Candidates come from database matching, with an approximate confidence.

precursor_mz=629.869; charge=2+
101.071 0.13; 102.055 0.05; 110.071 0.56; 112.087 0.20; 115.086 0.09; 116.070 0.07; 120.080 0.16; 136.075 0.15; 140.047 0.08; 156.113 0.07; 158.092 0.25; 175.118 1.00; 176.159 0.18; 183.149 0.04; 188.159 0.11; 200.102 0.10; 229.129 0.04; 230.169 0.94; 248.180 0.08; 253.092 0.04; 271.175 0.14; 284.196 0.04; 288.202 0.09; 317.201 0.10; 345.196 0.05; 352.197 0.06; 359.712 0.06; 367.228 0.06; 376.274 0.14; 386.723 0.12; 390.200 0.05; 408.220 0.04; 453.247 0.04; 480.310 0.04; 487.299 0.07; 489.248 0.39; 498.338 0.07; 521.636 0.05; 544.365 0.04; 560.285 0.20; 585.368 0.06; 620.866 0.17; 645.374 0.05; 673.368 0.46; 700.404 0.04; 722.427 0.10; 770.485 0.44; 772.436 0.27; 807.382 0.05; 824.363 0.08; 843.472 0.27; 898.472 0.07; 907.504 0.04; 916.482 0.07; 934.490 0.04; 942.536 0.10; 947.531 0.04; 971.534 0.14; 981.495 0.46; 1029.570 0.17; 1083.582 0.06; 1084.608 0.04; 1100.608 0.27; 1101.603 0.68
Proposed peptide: [+229.1629]-SGDALVAQLR, probability 99%
Explained intensity: 53% | Bond coverage: 8 of 9 | Source protein: Uncharacterized protein (NEMVEDRAFT_v1g207295, A7S5X4) | Position in protein: 955-964 | Measured neutral mass: 1257.723 Da
Assignments: 175.118 (y1); 288.202 (y2); 487.299 (y4); 770.485 (y7); 942.536 (y9); 317.201 (b1); 489.248 (b3); 560.285 (b4); 673.368 (b5); 772.436 (b6); 843.472 (b7); 971.534 (b8); 1084.608 (b9); 158.092 (y1-NH3); 271.175 (y2-NH3); 645.374 (a5); 620.866 (precursor-H2O++); 284.196 (internal-ALV); 101.071 (imm. Q); 112.087 (imm. R-NH3); 230.169 (tag ion)

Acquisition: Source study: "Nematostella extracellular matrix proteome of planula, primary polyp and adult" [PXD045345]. The biological material was derived from Nematostella vectensis. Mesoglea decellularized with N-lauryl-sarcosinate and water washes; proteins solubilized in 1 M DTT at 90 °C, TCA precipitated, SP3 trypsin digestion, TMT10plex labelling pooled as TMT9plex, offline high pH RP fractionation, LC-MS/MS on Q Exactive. Sample conditions: material: decellularized mesoglea (extracellular matrix). The digest was prepared with trypsin. What were the spectra measured on? Q Exactive.